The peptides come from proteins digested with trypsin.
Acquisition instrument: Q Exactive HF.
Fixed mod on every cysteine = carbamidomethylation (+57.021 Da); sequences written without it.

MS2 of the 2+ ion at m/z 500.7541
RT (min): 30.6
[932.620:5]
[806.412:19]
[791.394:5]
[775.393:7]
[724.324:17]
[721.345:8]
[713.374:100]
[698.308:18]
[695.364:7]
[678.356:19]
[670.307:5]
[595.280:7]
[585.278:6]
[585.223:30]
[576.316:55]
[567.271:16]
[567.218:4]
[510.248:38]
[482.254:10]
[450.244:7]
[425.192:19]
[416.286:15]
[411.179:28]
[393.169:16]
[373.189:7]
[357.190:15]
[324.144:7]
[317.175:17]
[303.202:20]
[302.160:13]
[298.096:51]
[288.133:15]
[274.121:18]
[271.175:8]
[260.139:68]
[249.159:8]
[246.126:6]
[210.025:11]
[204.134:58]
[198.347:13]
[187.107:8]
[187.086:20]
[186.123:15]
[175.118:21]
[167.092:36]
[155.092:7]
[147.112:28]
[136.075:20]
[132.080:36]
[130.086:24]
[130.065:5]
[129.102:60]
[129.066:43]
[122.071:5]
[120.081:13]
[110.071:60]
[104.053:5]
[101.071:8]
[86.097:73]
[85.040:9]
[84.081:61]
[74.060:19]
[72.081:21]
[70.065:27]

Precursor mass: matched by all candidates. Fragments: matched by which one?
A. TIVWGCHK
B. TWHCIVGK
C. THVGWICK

The peptide is TWHCIVGK (B).

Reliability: 99%
What each peak is:
713.374 → y6
86.097 → immonium L/I
260.139 → a2
84.081 → immonium K-NH3
129.102 → y1-H2O
110.071 → immonium H
204.134 → y2
576.316 → y5
298.096 → int(HC)
510.248 → int(HCIV)
585.223 → b4
411.179 → int(HCI)
147.112 → y1
130.086 → y1-NH3
72.081 → immonium V
303.202 → y3
425.192 → b3
74.060 → a1
698.308 → b5
274.121 → int(CI)
357.190 → y6(2+)
186.123 → y2-H2O
416.286 → y4
288.133 → b2
187.107 → y2-NH3
324.144 → int(WH)
373.189 → int(CIV)
246.126 → int(CI-CO)
670.307 → a5